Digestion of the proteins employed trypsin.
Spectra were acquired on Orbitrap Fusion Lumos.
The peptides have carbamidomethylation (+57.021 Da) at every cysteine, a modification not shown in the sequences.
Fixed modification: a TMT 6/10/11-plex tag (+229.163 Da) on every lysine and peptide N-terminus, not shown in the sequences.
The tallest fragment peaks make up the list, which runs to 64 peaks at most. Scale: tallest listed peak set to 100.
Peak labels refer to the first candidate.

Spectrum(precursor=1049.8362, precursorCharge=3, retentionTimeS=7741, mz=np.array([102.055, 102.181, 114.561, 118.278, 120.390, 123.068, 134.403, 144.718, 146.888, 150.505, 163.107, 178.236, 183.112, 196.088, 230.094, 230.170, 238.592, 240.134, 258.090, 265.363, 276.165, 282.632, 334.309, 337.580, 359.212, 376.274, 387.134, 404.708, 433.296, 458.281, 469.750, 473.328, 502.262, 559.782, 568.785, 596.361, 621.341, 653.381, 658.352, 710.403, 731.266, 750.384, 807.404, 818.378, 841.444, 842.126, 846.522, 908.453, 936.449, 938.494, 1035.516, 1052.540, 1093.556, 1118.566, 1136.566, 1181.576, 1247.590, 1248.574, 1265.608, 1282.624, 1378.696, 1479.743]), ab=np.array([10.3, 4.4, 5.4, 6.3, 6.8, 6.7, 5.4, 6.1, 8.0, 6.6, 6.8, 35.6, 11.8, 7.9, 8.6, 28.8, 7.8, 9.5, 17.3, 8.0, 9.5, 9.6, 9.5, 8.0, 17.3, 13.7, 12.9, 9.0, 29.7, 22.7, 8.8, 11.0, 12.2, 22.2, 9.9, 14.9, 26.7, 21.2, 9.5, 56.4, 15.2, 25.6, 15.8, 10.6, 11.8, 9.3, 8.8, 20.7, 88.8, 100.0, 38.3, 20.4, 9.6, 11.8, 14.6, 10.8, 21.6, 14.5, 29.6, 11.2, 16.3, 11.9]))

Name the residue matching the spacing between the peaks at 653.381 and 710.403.
The residue mass of glycine (G) is 57.021, which matches the gap of 57.022.

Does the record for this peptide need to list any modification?
Nope.

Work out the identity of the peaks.
y1 +K = 376.274; y2 +G = 433.296; y3 +Y = 596.361; y4 +G = 653.381; y5 +G = 710.403; y6 +M = 841.444; y7 +P = 938.494; y7²⁺ = 469.750; y8 +N = 1052.540; y9 +E = 1181.576; y10 +T = 1282.624; b1 +E = 359.212; b2 +V = 458.281; b3 +Y = 621.341; b4 +E = 750.384; b5 +G = 807.404; b6 +E = 936.449; b7 +V = 1035.516; b8 +T = 1136.566; b9 +E = 1265.608; b10 +L = 1378.696; b11 +T = 1479.743; b8-H2O = 1118.566; b9-H2O = 1247.590; a6 = 908.453; PC-CO internal = 230.094; PC internal = 258.090; PCE internal = 387.134; PCETEN internal = 731.266; imm(E) = 102.055; tag ion = 230.170

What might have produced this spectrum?
#1 EVYEGEVTELTPCETENPMGGYGK: confident

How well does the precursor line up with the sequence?
The error is +1.2 ppm, given a calculated m/z of 1049.8349.

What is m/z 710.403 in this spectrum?
For m/z 710.403, the assignment is y5: the last 5 residues (GGYGK), charge 1+.

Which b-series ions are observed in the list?
b1, b2, b3, b4, b5, b6, b7, b8, b9, b10 and b11.